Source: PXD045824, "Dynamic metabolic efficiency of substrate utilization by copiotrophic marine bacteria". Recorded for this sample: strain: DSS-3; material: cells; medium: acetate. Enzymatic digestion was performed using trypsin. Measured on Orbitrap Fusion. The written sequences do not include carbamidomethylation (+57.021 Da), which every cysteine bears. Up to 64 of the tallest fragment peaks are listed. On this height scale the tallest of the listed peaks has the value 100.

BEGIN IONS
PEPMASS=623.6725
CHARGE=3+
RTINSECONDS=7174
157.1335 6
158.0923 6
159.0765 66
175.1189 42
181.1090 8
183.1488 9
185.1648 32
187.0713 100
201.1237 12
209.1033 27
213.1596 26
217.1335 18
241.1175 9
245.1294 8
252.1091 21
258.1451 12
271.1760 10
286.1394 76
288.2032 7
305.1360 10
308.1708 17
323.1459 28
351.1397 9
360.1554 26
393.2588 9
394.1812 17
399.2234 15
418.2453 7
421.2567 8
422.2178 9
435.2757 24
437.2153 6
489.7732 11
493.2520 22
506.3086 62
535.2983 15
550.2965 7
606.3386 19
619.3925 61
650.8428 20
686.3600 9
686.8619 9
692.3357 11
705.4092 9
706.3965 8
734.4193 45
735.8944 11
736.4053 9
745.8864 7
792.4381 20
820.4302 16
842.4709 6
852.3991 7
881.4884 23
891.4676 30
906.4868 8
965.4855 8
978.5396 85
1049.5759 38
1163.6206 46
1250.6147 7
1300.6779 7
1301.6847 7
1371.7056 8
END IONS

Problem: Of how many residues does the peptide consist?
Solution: 17 amino acid residues.

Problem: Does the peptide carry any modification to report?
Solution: None to report.

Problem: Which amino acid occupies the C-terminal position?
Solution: R, that is, arginine.

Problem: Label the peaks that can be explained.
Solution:
y1 175.1189
y2 288.2032
y3 435.2757
y4 506.3086
y5 619.3925
y6 734.4193
y7 881.4884
y8 978.5396
y8^2 489.7732
y9 1049.5759
y10 1163.6206
y11 1300.6779
y11^2 650.8428
y12 1371.7056
y12^2 686.3600
y13^2 735.8944
y14^2 792.4381
b2 187.0713
b3 286.1394
b4 399.2234
b8 820.4302
b9 891.4676
b12 1250.6147
y1-NH3 158.0923
y2-NH3 271.1760
y3-NH3 418.2453
a2 159.0765
a3 258.1451
internal-AH-CO 181.1090
internal-VI-CO 185.1648
internal-AH 209.1033
internal-VI 213.1596
internal-PF-CO 217.1335
internal-PF 245.1294
internal-HN 252.1091
internal-VAH 308.1708
internal-AHN 323.1459
internal-PFD 360.1554
internal-AHNA 394.1812
internal-IVAH 421.2567
y12^2 13C 686.8619
y11 13C 1301.6847

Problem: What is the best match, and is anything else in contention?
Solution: DAVIVAHNAPFDIAFLR (almost certain, 99%)